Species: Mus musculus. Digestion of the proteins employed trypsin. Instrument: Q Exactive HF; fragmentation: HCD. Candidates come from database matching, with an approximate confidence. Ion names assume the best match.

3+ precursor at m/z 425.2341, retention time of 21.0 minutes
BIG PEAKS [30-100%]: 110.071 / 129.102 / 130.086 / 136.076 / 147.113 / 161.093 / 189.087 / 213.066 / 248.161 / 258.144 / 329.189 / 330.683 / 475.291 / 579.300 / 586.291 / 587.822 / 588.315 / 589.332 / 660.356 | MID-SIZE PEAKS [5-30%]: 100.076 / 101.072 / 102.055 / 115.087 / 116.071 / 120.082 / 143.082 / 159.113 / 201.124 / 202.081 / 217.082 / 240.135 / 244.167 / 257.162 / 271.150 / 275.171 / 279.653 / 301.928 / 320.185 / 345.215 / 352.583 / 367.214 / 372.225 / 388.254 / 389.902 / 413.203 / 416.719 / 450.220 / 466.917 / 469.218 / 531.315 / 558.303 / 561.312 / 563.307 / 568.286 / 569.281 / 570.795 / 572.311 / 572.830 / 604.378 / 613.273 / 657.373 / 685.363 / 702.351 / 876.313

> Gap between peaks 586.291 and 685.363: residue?
Delta = 99.072; match: valine (V) (residue mass 99.068).

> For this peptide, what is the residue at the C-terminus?
K, lysine.

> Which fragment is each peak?
147.113 -> y1 +K, 275.171 -> y2 +Q, 388.254 -> y3 +I, 475.291 -> y4 +S, 589.332 -> y5 +N, 587.822 -> y10++, 586.291 -> b5, 685.363 -> b6 +V, 129.102 -> y1-H2O, 130.086 -> y1-NH3, 257.162 -> y2-H2O, 258.144 -> y2-NH3, 572.311 -> y5-NH3, 579.300 -> y10-NH3++, 568.286 -> b5-H2O, 558.303 -> a5, 657.373 -> a6, 101.072 -> immonium Q, 102.055 -> immonium E

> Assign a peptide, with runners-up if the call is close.
VNRESVNSIQK
Conf.: 99%

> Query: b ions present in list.
b5 and b6.

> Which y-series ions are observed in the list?
y1, y2, y3, y4, y5 and y10.